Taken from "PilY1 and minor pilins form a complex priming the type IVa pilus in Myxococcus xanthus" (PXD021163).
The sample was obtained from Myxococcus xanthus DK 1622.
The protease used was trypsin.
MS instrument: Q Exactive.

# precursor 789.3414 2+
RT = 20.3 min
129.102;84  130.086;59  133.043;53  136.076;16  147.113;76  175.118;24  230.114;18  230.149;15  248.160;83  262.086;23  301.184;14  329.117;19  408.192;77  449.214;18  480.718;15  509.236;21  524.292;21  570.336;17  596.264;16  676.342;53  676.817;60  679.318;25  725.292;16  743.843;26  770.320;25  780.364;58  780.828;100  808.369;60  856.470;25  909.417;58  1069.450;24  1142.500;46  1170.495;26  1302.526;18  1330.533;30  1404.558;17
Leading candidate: RYEVMETC[Carbamidomethyl]TC[Carbamidomethyl]TK
Confidence: confident
Mods: carbamidomethylation on C8 and carbamidomethylation on C10; Formula: C63H104N18O23S3; Precursor error: -0.1 ppm; Explained intensity: 71%; Bonds covered: 8 of 11; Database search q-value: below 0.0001; Protein: AAA+ ATPase domain-containing protein (MXAN_4873, Q1D2U3); Residues: 68-79; Taxon: Myxococcus xanthus; Neutral mass: 1576.668 Da; Stretches of unproven order: R1-E3, V4-M5
Interpreted peaks: 147.113 = y_1, 248.160 = y_2, 408.192 = y_3, 509.236 = y_4, 770.320 = y_6, 449.214 = b_3, 679.318 = b_5, 808.369 = b_6, 909.417 = b_7, 1069.450 = b_8, 1170.495 = b_9, 1330.533 = b_10, 129.102 = y_1-H2O, 130.086 = y_1-NH3, 230.149 = y_2-H2O, 1404.558 = y_11-NH3, 1142.500 = a_9, 1302.526 = a_10, 780.828 = parent-NH3++, 262.086 = TC[Carbamidomethyl] internal, 133.043 = immonium C(cam), 136.076 = immonium Y